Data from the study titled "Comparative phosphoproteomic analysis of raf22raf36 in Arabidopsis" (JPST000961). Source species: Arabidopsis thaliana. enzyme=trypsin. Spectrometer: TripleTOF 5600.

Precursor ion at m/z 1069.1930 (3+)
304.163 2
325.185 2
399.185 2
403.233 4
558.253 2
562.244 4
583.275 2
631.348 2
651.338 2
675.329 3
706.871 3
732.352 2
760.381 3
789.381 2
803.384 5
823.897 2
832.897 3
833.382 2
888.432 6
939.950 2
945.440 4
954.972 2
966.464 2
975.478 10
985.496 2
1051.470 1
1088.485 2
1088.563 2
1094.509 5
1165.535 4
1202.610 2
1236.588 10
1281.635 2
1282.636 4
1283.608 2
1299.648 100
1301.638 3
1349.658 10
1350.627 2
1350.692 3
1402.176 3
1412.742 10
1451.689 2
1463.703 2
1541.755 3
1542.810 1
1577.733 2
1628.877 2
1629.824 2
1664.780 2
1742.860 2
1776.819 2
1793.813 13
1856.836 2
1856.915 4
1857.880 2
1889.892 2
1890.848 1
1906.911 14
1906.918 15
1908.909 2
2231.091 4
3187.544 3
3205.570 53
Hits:
1. NHFYLGAYQAAINNSEIPNLSQEDIVER, 99%
Mods: none | Formula: C141H213N39O47 | Error: +3.0 ppm | Intensity explained: 85% | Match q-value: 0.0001 | Protein's organism: Arabidopsis thaliana
What each peak is: 304.16 -> y2, 399.19 -> b3, 403.23 -> y3, 562.24 -> b4, 583.28 -> b10++, 631.35 -> y5, 675.33 -> b5, 706.87 -> y12++, 732.35 -> b6, 760.38 -> y6, 789.38 -> b14++, 803.38 -> b7, 823.90 -> b15-H2O++, 832.90 -> b15++, 888.43 -> y7, 945.44 -> b17-NH3++, 966.46 -> b8, 975.48 -> y8, 985.50 -> y17++, 1088.56 -> y9, 1094.51 -> b9, 1165.54 -> b10, 1202.61 -> y10, 1236.59 -> b11, 1281.64 -> y11-H2O, 1282.64 -> y11-NH3, 1299.65 -> y11, 1349.66 -> b12, 1402.18 -> b25++, 1412.74 -> y12, 1451.69 -> b26++, 1463.70 -> b13, 1541.76 -> y13, 1577.73 -> b14, 1664.78 -> b15, 1742.86 -> y15, 1776.82 -> b16-NH3, 1793.81 -> b16, 1856.92 -> y16, 1889.89 -> b17-NH3, 1906.91 -> b17, 2231.09 -> b20, 3205.57 -> p